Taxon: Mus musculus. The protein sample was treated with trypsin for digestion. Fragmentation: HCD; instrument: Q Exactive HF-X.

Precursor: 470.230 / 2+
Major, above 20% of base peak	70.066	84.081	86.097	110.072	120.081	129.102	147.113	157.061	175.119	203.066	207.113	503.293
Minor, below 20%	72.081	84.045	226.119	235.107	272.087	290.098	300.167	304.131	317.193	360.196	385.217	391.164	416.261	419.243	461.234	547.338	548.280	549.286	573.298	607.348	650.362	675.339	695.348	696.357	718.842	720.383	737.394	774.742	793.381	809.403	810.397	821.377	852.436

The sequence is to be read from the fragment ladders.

Precursor m/z 470.230, charge 2+, neutral mass 938.445 Da.

y series, reading in from the C-terminus, initial value water plus a proton (19.018):
y1 175.119: +156.101 = R
y3 317.193: +142.074 = tentatively A + A
y4 416.261: +99.068 = V
y5 503.293: +87.032 = S
y6 650.362: +147.069 = F
y7 737.394: +87.032 = S
Mass difference, last y ion to MH+: 202.06 = a gap that could be A + M, or C + V, or D + S

Stepping through the b ions from the N-terminus, beginning from a proton (1.007):
b2 203.066: +202.059 = a gap that could be A + M, or C + V, or D + S
b3 290.098: +87.032 = S

From these steps alone: <202.059>SFSV<142.074>R.

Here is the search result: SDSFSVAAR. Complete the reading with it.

SD weighs 202.059, for the gap of 202.059.
AA weighs 142.074, for the gap of 142.074.
The peptide's calculated mass is 938.446 Da.

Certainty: 99%
Ions assigned:
- 503.293: y5
- 203.066: b2
- 120.081: imm F
- 175.119: y1
- 737.394: y7
- 317.193: y3
- 72.081: imm V
- 650.362: y6
- 272.087: b3-H2O
- 416.261: y4
- 290.098: b3
- 360.196: y7-H2O++
- 300.167: y3-NH3